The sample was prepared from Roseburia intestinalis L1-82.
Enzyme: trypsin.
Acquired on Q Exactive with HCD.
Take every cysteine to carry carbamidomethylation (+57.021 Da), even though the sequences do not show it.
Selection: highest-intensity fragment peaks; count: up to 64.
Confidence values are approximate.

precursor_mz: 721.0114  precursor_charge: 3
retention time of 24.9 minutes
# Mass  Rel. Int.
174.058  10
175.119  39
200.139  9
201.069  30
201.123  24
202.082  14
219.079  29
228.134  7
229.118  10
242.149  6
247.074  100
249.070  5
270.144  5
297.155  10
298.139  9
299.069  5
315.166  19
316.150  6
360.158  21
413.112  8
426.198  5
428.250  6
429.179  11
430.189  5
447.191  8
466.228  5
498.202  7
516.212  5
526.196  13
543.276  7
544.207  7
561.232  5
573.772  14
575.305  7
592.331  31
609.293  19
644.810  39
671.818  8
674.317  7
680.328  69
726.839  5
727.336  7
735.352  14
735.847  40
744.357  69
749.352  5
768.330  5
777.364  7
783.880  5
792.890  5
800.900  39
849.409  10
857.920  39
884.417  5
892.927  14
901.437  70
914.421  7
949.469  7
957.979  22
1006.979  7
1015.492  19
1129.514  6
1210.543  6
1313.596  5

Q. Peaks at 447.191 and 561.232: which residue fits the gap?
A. The spacing of 114.041 matches asparagine (N), whose residue mass is 114.043.

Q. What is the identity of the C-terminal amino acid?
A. Residue: arginine (R).

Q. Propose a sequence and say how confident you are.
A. MDLSNLQAAAGSAHSDNFRR - very high, 99%

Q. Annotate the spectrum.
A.
247.074 → b2
901.437 → y17(2+)
680.328 → y13(2+)
744.357 → y14(2+)
735.847 → y14-NH3(2+)
175.119 → y1
857.920 → y16(2+)
800.900 → y15(2+)
644.810 → y12(2+)
592.331 → y4
219.079 → a2
201.123 → int LS
957.979 → y18(2+)
360.158 → b3
1015.492 → b10
315.166 → int LSN
609.293 → y11(2+)
892.927 → y17-NH3(2+)
735.352 → y14-H2O(2+)
573.772 → y10(2+)
202.082 → int SN
429.179 → b4-H2O
849.409 → y16-NH3(2+)
229.118 → int DL
297.155 → int LSN-H2O
200.139 → int NL-CO
298.139 → int DLS-H2O
671.818 → y13-NH3(2+)
447.191 → b4
674.317 → b6
777.364 → y6-NH3
544.207 → b5-NH3
228.134 → int NL
575.305 → y4-NH3
949.469 → y18-NH3(2+)
914.421 → y7-NH3
1006.979 → y19-NH3(2+)
242.149 → int LQ
428.250 → int LSNL
1129.514 → y10-NH3
316.150 → int DLS
466.228 → y7(2+)
430.189 → int DLSN
561.232 → b5

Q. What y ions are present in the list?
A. y1, y4, y7, y10, y11, y12, y13, y14, y15, y16, y17 and y18.

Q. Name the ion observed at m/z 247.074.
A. The m/z 247.074 peak is b2, meaning the first 2 residues (MD), charge 1+.

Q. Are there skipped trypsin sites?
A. Missed cleavage count: 1; located after R19.